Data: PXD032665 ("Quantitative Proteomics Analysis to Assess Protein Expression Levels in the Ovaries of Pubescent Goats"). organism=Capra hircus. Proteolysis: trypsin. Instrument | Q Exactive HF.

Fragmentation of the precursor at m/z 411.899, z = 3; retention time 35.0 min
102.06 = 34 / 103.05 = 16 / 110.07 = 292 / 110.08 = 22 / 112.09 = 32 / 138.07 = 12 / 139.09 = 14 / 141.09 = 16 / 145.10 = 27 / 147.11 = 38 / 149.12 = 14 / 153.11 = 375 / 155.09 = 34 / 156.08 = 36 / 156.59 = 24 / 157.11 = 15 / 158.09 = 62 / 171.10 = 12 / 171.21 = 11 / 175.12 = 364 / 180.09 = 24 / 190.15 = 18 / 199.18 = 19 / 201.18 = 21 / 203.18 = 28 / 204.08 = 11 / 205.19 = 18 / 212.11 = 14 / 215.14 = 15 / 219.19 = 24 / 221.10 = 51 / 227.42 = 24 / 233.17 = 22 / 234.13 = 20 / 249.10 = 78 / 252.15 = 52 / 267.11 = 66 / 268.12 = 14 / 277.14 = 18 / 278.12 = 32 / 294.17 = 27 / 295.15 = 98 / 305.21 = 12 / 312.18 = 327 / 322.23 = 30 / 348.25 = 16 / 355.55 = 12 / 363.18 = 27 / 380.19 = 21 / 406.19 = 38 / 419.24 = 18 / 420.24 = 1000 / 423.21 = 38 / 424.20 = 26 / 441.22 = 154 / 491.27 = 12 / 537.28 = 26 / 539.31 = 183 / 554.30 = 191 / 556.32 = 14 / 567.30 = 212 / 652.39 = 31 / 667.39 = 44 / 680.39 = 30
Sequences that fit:
#1 [+304.2054]-DFLLEHR (very high, 99%)
Mods: an iTRAQ 8-plex tag on the N-terminus; Calculated mass: 1232.6820 Da; Cleavages seen: 6 of 6; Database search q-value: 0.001; Order not shown by the fragments: none
Explained peaks: 175.12 = y(1), 312.18 = y(2), 156.59 = y(2)(2+), 441.22 = y(3), 554.30 = y(4), 667.39 = y(5), 420.24 = b(1), 567.30 = b(2), 680.39 = b(3), 157.11 = y(1)-H2O, 158.09 = y(1)-NH3, 294.17 = y(2)-H2O, 295.15 = y(2)-NH3, 423.21 = y(3)-H2O, 424.20 = y(3)-NH3, 212.11 = y(3)-H2O(2+), 537.28 = y(4)-NH3, 539.31 = a(2), 249.10 = int(EH-H2O), 267.11 = int(EH), 380.19 = int(LEH), 102.06 = Imm-E, 110.07 = Imm-H, 112.09 = Imm-R-NH3